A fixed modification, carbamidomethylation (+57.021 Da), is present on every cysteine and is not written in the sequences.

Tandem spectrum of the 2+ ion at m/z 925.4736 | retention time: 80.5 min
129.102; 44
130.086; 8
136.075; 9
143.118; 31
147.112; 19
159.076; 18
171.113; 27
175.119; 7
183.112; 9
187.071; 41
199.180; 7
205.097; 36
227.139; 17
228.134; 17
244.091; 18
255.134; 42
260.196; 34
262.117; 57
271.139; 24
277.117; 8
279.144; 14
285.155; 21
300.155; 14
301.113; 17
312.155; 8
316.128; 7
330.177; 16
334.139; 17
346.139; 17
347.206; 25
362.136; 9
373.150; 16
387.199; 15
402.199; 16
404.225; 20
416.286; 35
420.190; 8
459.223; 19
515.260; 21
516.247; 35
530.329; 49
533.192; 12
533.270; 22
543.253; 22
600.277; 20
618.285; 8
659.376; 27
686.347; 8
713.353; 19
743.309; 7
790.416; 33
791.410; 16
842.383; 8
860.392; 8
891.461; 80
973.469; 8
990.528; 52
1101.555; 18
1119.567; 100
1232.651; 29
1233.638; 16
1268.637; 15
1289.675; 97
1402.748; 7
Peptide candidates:
  GEFGGLGIEVTMENGVIK (99%)
Modifications: none | Theoretical neutral mass: 1848.9292 Da | Mass error: +1.9 ppm | Intensity explained: 72% | Bonds covered: 14 of 17 | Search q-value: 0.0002 | Precursor neutral mass: 1848.933 Da
Fragment ions:
129.102,y(1)-H2O
130.086,y(1)-NH3
143.118,int GL-CO
147.112,y(1)
159.076,a(2)
171.113,int GL
187.071,b(2)
205.097,int FG
228.134,int GGL
244.091,int EN
260.196,y(2)
262.117,int FGG
271.139,int NGV
277.117,int EF
285.155,int GGLG
300.155,int GIE
301.113,int ENG
316.128,b(3)-H2O
334.139,b(3)
362.136,int TME
373.150,b(4)-H2O
416.286,y(4)
530.329,y(5)
543.253,b(6)-H2O
600.277,b(7)-H2O
618.285,b(7)
659.376,y(6)
713.353,b(8)-H2O
790.416,y(7)
891.461,y(8)
990.528,y(9)
1101.555,y(10)-H2O
1119.567,y(10)
1232.651,y(11)
1289.675,y(12)
1402.748,y(13)

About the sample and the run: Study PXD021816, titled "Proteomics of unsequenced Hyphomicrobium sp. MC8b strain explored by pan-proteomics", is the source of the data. The sample is from Hyphomicrobium sp. MC8b. Proteins were digested with trypsin. Mass spectrometer used: Q Exactive HF.